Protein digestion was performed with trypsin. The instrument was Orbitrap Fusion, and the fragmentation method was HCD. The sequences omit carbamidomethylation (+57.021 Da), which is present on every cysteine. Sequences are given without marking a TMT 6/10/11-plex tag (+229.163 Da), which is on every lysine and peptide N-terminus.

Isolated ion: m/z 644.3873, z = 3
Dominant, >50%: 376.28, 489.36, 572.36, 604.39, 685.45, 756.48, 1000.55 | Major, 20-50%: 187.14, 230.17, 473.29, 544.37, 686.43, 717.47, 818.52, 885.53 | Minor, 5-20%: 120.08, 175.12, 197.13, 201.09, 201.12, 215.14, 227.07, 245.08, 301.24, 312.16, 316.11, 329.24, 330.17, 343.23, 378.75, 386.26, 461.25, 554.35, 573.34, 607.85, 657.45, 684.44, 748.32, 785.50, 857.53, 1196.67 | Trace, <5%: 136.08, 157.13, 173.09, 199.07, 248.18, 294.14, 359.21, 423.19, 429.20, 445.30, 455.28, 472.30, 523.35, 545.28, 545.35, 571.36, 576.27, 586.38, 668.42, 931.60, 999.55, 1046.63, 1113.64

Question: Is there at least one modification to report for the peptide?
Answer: No modification to report.

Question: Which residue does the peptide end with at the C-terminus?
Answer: Lysine [K].

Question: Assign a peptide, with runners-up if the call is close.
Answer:
1. VGSVLAEDLTLDLK: 99%

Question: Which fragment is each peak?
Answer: 173.09 -> int(AE-CO), 187.14 -> int(LT-CO), 197.13 -> int(LT-H2O), 201.09 -> int(AE), 215.14 -> int(LT), 227.07 -> int(ED-H2O), 230.17 -> tag ion, 245.08 -> int(ED), 301.24 -> a1, 312.16 -> int(DLT-H2O), 316.11 -> int(AED), 329.24 -> b1, 330.17 -> int(DLT), 376.28 -> y1, 386.26 -> b2, 429.20 -> int(LAED), 445.30 -> a3, 455.28 -> b3-H2O, 473.29 -> b3, 489.36 -> y2, 544.37 -> a4, 554.35 -> b4-H2O, 572.36 -> b4, 586.38 -> y3-H2O, 604.39 -> y3, 657.45 -> a5, 685.45 -> b5, 717.47 -> y4, 756.48 -> b6, 818.52 -> y5, 857.53 -> a7, 885.53 -> b7, 931.60 -> y6, 1000.55 -> b8, 1046.63 -> y7, 1113.64 -> b9, 1196.67 -> b10-H2O

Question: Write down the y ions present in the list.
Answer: y1, y2, y3, y4, y5, y6 and y7.

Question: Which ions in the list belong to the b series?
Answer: b1, b2, b3, b4, b5, b6, b7, b8 and b9.

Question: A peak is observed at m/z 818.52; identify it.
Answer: m/z 818.52 represents y5, namely the last 5 residues (TLDLK), charge 1+.